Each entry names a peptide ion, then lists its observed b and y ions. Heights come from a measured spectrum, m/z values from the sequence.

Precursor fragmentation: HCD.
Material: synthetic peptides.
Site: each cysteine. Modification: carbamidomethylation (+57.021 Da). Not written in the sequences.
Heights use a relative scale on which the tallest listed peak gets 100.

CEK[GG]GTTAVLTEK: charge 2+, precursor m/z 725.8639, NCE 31
	147.113   15 "y1"
	276.155   13 "y2"
	290.081   19 "b2"
	377.203   32 "y3"
	490.287   34 "y4"
	532.218   49 "b3"
	581.327   24 "y10^2"
	589.240   3 "b4"
	589.356   13 "y5"
	690.288   4 "b5"
	761.440   21 "y7"
	791.335   4 "b6"
	862.488   20 "y8"
	919.509   100 "y9"
	961.441   13 "b8"
	1074.525   5 "b9"
	1161.647   28 "y10"

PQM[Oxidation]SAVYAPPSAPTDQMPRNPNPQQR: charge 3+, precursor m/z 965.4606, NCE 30
	175.119   4 "y1"
	226.119   31 "b2"
	373.154   14 "b3"
	460.186   4 "b4"
	528.289   2 "y4"
	531.223   12 "b5"
	630.292   13 "b6"
	683.344   16 "y11^2"
	739.385   4 "y6"
	793.355   5 "b7"
	839.908   4 "y14^2"
	853.427   3 "y7"
	864.392   8 "b8"
	875.426   2 "y15^2"
	918.942   3 "y16^2"
	967.469   6 "y17^2"
	1015.995   100 "y18^2"
	1051.513   27 "y19^2"
	1106.581   2 "y9"
	1133.045   38 "y20^2"
	1182.579   16 "y21^2"
	1184.047   4 "b22^2"
	1218.098   6 "y22^2"
	1237.622   2 "y10"
	1261.614   6 "y23^2"
	1335.132   7 "y24^2"
	1365.680   4 "y11"

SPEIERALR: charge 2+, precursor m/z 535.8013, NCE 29
	175.119   100 "y1"
	185.092   31 "b2"
	258.174   23 "y4^2"
	288.203   10 "y2"
	314.135   33 "b3"
	359.240   19 "y3"
	379.238   89 "y6^2"
	392.203   3 "b7^2"
	427.219   24 "b4"
	443.759   44 "y7^2"
	448.745   4 "b8^2"
	492.285   34 "y8^2"
	515.341   37 "y4"
	556.261   24 "b5"
	644.384   6 "y5"
	712.362   11 "b6"
	783.400   13 "b7"
	896.484   82 "b8"

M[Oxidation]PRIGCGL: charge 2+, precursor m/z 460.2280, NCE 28
	132.102   58 "y1"
	189.123   89 "y2"
	245.095   2 "b2"
	286.155   5 "b5^2"
	366.170   23 "b6^2"
	386.710   8 "y7^2"
	394.681   26 "b7^2"
	401.197   18 "b3"
	406.175   4 "y4"
	514.281   23 "b4"
	519.260   6 "y5"
	571.302   37 "b5"
	675.361   16 "y6"
	731.333   77 "b6"
	772.413   63 "y7"
	788.354   100 "b7"

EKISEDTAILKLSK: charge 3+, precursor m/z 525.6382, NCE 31
	147.113   31 "y1"
	234.145   21 "y2"
	238.166   2 "y4^2"
	258.145   14 "b2"
	294.708   12 "y5^2"
	347.229   32 "y3"
	351.250   27 "y6^2"
	371.229   28 "b3"
	386.768   16 "y7^2"
	402.193   5 "b7^2"
	437.292   22 "y8^2"
	437.711   2 "b8^2"
	458.261   1 "b4"
	475.324   41 "y4"
	494.253   2 "b9^2"
	494.806   18 "y9^2"
	559.327   16 "y10^2"
	588.408   89 "y5"
	602.843   100 "y11^2"
	659.385   77 "y12^2"
	671.385   2 "b12^2"
	701.492   52 "y6"
	702.330   9 "b6"
	714.901   5 "b13^2"
	723.432   3 "y13^2"
	772.529   26 "y7"
	803.378   7 "b7"
	873.577   8 "y8"
	874.415   15 "b8"
	987.499   3 "b9"
	988.604   9 "y9"
	1100.583   2 "b10"
	1117.646   6 "y10"
	1204.678   7 "y11"

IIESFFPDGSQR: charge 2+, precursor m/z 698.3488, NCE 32
	175.119   14 "y1"
	227.175   42 "b2"
	303.178   2 "y2"
	330.159   9 "y6^2"
	356.218   9 "b3"
	390.210   2 "y3"
	403.693   3 "y7^2"
	443.250   7 "b4"
	447.231   53 "y4"
	562.258   7 "y5"
	590.318   2 "b5"
	659.311   100 "y6"
	806.379   48 "y7"
	953.448   19 "y8"
	1040.480   34 "y9"
	1169.522   44 "y10"
	1282.606   3 "y11"

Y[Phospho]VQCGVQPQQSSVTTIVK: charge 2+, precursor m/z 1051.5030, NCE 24
	246.181   6 "y2"
	343.105   3 "b2"
	471.164   5 "b3"
	561.361   14 "y5"
	631.195   13 "b4"
	688.216   5 "b5"
	787.284   33 "b6"
	816.425   5 "y15^2"
	834.493   4 "y8"
	880.454   22 "y16^2"
	915.343   37 "b7"
	962.552   3 "y9"
	1187.663   100 "y11"
	1315.722   32 "y12"
	1471.812   6 "y14"

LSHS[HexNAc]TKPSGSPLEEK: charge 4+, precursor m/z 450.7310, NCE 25
	147.113   27 "y1"
	201.123   10 "b2"
	276.155   39 "y2"
	308.171   100 "y5^2"
	338.182   14 "b3"
	405.198   36 "y3"
	472.240   27 "y9^2"
	477.748   16 "b7^2"
	518.282   45 "y4"
	521.264   22 "b8^2"
	536.288   5 "y10^2"
	586.812   5 "y11^2"
	593.291   28 "b10^2"
	615.335   50 "y5"
	759.388   4 "y7"
	846.420   4 "y8"
	943.473   15 "y9"